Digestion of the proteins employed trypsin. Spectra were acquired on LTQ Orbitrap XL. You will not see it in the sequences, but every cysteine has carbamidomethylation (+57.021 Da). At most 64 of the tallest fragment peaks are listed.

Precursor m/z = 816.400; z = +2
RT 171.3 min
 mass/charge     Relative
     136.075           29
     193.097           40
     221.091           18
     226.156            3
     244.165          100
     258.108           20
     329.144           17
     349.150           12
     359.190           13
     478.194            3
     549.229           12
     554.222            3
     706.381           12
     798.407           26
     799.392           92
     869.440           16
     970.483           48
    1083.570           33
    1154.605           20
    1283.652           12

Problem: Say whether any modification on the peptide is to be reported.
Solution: None.

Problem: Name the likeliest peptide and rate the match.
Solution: {"GYQEAITYSFIDPK": "confident"}

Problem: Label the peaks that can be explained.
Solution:
ion	m/z
immonium Y	136.075
a2	193.097
b2	221.091
y2-18	226.156
y2	244.165
QE internal	258.108
QEA internal	329.144
b3	349.150
y3	359.190
b4	478.194
b5	549.229
y6	706.381
y7	869.440
y8	970.483
y9	1083.570
y10	1154.605
y11	1283.652

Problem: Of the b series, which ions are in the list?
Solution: b2, b3, b4 and b5.

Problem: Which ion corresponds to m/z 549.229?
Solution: The peak at m/z 549.229 comes from b5, that is, the first 5 residues (GYQEA), charge 1+.

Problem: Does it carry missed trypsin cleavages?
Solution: No site was missed.

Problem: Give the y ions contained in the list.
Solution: y2, y3, y6, y7, y8, y9, y10 and y11.